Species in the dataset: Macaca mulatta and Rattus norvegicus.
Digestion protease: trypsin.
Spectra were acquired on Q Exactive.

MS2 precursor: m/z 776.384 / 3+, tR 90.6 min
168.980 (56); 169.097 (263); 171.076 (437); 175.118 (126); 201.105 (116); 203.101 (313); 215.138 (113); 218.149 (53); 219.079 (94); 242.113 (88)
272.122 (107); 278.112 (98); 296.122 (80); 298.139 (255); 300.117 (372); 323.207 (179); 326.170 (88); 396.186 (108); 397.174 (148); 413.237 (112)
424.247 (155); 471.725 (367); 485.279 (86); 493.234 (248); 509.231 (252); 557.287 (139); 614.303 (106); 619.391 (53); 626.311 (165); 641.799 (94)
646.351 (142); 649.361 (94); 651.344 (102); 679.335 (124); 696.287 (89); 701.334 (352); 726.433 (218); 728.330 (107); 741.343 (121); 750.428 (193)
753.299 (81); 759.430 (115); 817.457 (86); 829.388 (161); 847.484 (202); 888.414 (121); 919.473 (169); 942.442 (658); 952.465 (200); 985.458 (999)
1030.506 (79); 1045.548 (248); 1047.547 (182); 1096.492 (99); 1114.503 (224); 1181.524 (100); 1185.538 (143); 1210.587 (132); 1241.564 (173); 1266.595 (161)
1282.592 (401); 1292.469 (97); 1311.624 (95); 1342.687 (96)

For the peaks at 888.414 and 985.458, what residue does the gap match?
The spacing of 97.044 matches proline (P), whose residue mass is 97.053.

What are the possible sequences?
[Gln->pyro-Glu]-QSPPKKPAPMPAEPFDNTTYK, 99%

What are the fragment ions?
| m/z | ion |
|---|---|
| 171.076 | a2 |
| 278.112 | b3-H2O |
| 296.122 | b3 |
| 298.139 | PAE internal |
| 323.207 | PPK internal |
| 493.234 | y8++ |
| 619.391 | PPKKPA internal |
| 626.311 | y5 |
| 641.799 | y11++ |
| 649.361 | b6 |
| 741.343 | y6 |
| 817.457 | b8 |
| 888.414 | y7 |
| 985.458 | y8 |
| 1045.548 | b10 |
| 1096.492 | y9-H2O |
| 1114.503 | y9 |
| 1185.538 | y10 |
| 1282.592 | y11 |
| 1342.687 | b13 |

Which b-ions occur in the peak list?
b3, b6, b8, b10 and b13.